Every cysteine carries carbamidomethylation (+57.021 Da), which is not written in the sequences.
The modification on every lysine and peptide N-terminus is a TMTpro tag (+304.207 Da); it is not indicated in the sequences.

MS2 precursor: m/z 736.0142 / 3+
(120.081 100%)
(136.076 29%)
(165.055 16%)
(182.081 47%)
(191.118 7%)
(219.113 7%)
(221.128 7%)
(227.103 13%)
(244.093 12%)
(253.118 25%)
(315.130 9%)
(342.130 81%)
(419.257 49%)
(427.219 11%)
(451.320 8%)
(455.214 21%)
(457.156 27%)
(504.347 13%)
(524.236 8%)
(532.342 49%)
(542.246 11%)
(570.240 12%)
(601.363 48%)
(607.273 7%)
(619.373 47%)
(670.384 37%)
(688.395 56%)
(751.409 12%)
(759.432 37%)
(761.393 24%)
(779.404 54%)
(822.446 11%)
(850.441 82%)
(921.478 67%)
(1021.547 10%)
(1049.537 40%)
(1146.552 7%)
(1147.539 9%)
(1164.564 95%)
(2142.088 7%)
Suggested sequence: NISCAAQDPEDLSTFAY
Posterior probability: 0.99
Runners-up: none close
Elemental formula: C89[13C]7H145N21[15N]2O34S
Monoisotopic mass: 2205.0221 Da
Error: -0.6 ppm
Cleavages seen: 10 of 16
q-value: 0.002
Termini: one end was not made by the enzyme
Order taken from the database: P9-F15
Identified fragments: 182.08 -> y1+ | 253.12 -> y2+ | 419.26 -> b1+ | 532.34 -> b2+ | 619.37 -> b3+ | 779.40 -> b4+ | 850.44 -> b5+ | 921.48 -> b6+ | 1049.54 -> b7+ | 1164.56 -> b8+ | 601.36 -> b3-H2O+ | 761.39 -> b4-H2O+ | 1146.55 -> b8-H2O+ | 1147.54 -> b8-NH3+ | 504.35 -> a2+ | 751.41 -> a4+ | 822.45 -> a5+ | 1021.55 -> a7+ | 191.12 -> int. FA-CO | 219.11 -> int. FA | 227.10 -> int. PE | 244.09 -> int. QD | 315.13 -> int. AQD | 342.13 -> int. DPE | 455.21 -> int. PEDL | 457.16 -> int. DPED | 542.25 -> int. PEDLS | 120.08 -> immonium F | 136.08 -> immonium Y

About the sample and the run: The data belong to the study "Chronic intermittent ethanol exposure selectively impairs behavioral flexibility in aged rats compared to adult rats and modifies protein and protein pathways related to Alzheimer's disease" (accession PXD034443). The sample analysed here came from Rattus norvegicus. The sample: material: hippocampus; time: aged (70 weeks old at start); tmt mix: ethanol gavage and water gavage rats; fraction: 13. Peptides were generated by digestion with trypsin. Instrument for these spectra: Q Exactive HF.